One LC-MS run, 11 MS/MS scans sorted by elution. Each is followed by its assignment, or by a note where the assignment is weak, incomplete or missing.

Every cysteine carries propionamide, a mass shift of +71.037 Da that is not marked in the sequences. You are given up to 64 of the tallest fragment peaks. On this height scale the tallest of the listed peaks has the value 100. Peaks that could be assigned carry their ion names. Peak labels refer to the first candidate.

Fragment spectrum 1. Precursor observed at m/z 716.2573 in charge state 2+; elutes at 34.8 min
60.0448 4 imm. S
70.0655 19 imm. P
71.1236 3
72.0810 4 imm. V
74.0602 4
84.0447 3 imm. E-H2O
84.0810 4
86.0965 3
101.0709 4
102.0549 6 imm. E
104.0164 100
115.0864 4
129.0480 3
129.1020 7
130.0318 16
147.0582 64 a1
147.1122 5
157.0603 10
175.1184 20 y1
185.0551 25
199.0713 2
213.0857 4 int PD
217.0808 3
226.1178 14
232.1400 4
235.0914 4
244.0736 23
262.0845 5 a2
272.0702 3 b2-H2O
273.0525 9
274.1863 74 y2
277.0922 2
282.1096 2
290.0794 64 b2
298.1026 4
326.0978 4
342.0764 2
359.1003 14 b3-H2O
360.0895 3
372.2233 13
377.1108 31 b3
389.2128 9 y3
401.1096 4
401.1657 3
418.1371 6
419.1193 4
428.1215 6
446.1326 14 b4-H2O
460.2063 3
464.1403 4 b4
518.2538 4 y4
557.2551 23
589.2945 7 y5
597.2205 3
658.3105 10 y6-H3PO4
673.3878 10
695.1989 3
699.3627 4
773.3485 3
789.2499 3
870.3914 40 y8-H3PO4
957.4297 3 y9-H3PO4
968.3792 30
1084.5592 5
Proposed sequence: CDSSPDS[Phospho]AEDVR
Estimated probability: 0.99

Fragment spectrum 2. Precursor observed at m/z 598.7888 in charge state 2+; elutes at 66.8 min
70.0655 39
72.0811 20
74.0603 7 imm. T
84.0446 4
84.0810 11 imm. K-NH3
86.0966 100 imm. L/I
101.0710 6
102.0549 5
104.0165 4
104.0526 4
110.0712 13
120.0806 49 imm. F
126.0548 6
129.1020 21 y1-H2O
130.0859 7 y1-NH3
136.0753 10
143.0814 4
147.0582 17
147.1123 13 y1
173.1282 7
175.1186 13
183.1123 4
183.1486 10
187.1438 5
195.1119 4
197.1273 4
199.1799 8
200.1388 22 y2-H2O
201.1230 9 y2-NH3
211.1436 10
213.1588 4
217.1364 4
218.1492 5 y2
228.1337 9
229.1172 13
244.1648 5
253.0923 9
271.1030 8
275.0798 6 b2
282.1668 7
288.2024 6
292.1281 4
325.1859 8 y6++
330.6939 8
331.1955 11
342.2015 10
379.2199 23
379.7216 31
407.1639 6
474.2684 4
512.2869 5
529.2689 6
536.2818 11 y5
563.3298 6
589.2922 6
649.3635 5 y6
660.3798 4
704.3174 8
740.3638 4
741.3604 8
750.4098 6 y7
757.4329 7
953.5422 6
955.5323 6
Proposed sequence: [Carbamyl]-GCTATLGNFAK
Estimated probability: 0.75

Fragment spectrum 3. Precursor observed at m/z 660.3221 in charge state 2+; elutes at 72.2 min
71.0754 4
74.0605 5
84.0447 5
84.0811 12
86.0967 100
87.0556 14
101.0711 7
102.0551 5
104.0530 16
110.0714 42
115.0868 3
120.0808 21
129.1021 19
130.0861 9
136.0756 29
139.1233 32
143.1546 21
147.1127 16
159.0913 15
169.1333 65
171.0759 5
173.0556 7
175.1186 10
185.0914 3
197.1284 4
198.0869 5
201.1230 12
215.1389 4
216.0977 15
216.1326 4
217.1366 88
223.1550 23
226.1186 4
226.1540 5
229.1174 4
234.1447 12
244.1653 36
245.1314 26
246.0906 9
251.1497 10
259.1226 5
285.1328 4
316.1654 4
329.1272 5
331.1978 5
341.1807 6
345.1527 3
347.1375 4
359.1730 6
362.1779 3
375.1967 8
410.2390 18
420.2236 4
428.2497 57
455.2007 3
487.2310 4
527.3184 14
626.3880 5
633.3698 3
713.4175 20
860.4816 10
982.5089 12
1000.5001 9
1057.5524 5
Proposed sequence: none found

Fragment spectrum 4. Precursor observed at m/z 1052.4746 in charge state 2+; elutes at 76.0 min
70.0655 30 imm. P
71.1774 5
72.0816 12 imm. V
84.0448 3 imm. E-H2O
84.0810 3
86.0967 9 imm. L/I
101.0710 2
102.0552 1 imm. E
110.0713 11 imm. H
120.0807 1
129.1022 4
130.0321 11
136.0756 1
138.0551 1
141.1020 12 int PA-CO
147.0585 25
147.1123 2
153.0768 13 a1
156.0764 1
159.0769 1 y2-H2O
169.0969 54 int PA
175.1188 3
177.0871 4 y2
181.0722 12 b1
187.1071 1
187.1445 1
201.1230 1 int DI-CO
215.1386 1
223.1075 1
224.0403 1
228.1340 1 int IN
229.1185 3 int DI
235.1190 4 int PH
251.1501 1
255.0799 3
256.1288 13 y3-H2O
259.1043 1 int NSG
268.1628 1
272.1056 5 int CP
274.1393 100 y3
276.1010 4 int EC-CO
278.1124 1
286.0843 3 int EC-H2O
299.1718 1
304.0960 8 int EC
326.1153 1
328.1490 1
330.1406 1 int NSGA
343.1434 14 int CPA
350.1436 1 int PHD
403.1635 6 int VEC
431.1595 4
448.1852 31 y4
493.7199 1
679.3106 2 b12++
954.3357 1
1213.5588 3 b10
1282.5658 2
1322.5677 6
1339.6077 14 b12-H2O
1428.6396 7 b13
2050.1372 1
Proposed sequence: [Carbamyl]-HPHDIIDDINSGAVECPAS
Estimated probability: 0.30

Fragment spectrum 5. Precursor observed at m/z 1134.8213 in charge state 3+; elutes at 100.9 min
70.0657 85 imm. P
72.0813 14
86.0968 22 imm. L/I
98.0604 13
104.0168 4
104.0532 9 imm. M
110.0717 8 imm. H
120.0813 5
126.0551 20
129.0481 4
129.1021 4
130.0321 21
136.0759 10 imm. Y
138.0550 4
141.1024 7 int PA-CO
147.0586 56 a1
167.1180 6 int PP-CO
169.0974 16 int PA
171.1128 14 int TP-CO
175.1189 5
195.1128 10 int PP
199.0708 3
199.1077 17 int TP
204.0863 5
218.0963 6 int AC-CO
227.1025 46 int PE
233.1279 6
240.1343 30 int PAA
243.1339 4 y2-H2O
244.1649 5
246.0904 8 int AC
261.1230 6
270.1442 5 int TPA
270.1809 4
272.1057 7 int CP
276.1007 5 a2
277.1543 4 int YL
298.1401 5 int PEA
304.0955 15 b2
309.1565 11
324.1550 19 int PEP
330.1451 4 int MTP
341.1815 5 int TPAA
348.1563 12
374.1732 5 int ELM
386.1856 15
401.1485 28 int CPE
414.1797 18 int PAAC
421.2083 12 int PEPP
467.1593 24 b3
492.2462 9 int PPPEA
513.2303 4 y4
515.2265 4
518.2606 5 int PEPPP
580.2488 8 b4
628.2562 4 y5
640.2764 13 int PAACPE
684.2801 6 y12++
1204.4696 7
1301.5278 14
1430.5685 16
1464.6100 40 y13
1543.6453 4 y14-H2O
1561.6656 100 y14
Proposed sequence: CEYLM[Oxidation]ELMTPAACPEPPPEAPTEDDHDEL via the M+1 peak
Estimated probability: 0.45
Runners-up: CEYLMELM[Oxidation]TPAACPEPPPEAPTEDDHDEL via the M+1 peak (0.40)

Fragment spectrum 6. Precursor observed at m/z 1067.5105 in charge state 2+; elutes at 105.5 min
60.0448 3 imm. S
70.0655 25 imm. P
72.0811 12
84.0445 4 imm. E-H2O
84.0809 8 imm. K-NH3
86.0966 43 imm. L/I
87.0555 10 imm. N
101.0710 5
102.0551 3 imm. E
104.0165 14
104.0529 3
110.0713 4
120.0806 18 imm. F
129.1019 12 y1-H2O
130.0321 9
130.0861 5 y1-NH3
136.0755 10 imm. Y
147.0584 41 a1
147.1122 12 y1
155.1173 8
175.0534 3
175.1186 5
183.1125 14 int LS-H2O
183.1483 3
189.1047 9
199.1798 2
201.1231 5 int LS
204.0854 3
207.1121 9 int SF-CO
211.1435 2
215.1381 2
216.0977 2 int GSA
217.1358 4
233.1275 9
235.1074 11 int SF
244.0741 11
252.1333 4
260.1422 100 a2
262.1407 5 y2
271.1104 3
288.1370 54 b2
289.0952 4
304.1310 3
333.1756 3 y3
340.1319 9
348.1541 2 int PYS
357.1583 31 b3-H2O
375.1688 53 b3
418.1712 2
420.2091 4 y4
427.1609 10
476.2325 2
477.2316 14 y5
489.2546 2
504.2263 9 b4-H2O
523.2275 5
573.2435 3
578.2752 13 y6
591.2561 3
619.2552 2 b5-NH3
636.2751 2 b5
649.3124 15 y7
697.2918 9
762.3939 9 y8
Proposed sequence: CLSFNPYSEFILATGSADK
Estimated probability: 0.99

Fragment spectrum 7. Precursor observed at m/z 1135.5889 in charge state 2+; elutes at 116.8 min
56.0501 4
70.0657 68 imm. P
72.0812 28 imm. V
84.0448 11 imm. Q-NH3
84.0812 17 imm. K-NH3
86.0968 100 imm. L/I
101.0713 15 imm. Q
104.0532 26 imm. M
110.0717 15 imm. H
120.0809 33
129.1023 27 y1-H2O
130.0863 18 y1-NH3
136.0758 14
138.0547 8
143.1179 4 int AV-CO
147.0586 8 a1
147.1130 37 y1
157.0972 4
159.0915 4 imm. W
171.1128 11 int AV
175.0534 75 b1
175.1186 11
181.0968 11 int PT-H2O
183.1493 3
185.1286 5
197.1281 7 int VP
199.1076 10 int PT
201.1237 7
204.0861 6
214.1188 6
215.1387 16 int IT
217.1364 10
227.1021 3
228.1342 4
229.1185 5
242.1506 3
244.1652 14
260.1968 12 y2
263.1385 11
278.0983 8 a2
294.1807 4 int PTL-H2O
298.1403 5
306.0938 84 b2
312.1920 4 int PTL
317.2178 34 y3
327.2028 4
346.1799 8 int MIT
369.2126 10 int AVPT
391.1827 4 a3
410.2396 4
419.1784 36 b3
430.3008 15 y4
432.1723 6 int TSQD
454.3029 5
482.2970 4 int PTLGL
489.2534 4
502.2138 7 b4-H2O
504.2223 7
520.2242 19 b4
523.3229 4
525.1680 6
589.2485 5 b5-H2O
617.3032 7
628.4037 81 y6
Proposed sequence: [Carbamyl]-MMITSQDVLHSWAVPTLGLK
Estimated probability: 0.40

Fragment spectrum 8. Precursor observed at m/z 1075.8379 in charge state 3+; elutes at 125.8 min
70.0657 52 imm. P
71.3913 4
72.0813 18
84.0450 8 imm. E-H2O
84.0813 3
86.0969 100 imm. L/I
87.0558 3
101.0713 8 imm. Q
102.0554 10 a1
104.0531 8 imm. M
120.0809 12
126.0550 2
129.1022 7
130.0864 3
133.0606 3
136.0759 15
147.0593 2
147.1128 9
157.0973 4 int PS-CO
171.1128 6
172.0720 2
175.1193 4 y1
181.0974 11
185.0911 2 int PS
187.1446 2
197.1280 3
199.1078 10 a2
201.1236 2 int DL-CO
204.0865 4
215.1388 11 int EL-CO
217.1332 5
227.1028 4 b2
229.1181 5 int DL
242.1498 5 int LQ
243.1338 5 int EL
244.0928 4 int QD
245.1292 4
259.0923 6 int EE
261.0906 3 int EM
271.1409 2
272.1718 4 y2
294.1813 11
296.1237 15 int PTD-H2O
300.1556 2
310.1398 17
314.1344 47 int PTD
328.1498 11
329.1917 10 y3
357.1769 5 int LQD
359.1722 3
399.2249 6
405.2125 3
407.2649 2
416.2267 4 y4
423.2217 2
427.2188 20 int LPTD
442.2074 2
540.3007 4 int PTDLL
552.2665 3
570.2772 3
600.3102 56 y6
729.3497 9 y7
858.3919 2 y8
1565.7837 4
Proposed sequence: EPPSGPLQEMEELPTDLLQDM[Oxidation]EEPSSGPR via the M+1 peak
Estimated probability: 0.35
Runners-up: EPPSGPLQEM[Oxidation]EELPTDLLQDMEEPSSGPR via the M+1 peak (0.10)

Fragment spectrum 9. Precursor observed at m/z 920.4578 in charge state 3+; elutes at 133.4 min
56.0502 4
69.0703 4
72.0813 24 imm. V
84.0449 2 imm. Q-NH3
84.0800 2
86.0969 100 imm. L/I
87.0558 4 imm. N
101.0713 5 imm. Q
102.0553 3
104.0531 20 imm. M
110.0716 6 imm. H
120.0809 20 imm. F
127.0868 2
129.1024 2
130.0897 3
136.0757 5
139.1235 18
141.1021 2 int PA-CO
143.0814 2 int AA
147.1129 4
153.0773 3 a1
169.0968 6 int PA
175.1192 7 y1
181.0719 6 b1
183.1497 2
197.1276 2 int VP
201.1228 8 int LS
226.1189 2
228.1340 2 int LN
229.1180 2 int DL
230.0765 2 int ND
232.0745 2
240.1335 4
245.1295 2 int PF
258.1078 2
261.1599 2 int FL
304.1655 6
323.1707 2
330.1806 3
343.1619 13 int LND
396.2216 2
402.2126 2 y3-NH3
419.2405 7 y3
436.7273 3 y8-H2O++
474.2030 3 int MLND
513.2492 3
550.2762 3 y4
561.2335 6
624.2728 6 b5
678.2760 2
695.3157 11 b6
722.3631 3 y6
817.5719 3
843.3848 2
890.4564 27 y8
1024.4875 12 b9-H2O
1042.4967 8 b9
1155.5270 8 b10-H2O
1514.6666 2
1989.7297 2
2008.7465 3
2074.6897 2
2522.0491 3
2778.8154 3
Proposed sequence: [Carbamyl]-HSQDLAFLSMLNDIAAVPATAMPFR
Estimated probability: 0.40

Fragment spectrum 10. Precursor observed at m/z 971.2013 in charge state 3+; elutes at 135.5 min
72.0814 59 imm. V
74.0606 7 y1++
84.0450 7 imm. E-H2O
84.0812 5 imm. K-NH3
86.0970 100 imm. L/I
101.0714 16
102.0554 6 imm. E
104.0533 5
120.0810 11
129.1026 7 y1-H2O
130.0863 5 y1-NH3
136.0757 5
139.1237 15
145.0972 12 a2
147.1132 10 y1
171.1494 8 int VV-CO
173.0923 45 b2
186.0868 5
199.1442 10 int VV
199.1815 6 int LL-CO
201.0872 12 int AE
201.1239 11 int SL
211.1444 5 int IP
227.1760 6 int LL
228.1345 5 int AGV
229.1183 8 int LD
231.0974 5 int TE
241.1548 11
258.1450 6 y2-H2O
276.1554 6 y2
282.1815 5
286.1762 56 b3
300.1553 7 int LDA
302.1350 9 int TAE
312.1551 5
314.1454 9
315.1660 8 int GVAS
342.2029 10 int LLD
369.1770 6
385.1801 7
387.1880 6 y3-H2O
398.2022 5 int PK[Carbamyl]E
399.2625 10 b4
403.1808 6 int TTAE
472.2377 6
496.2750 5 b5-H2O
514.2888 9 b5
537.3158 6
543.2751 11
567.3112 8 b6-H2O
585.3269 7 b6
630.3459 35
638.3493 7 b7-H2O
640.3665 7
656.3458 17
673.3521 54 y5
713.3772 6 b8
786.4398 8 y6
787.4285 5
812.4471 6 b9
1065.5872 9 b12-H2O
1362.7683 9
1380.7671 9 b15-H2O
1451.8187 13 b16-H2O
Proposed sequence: TALLDAAGVASLLTTAEVVVTEIPK[Carbamyl]EEK
Estimated probability: 0.40

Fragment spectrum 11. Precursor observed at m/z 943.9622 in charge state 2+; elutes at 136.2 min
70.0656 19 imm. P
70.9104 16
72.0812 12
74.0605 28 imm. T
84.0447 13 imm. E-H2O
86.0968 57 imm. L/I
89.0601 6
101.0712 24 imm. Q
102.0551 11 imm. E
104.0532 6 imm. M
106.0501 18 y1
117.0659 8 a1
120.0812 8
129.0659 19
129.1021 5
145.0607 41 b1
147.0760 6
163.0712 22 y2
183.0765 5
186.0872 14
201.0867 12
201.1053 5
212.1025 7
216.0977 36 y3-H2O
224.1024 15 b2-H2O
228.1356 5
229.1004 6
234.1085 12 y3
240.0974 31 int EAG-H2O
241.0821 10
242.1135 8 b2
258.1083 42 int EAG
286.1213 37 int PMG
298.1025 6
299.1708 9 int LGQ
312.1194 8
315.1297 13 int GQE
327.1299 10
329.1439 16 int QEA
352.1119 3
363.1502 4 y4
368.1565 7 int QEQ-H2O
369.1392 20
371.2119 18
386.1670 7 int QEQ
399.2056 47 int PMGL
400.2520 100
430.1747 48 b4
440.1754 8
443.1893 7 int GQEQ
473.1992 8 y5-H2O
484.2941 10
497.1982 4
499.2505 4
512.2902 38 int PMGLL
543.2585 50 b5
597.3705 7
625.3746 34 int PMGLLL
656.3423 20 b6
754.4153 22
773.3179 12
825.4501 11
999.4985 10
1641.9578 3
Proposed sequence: [Carbamyl]-TPMGLLLEALGQEQEAGS
Estimated probability: 0.90

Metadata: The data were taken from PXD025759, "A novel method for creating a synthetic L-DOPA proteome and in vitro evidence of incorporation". Sample: Homo sapiens. Recorded for this sample: strain: SH-SY5Y; material: cell lysate tryptic digest (pooled, untreated cells); treatment: none (unconverted control digest); dose: none. The proteins underwent trypsin digestion. The instrument used was Q Exactive.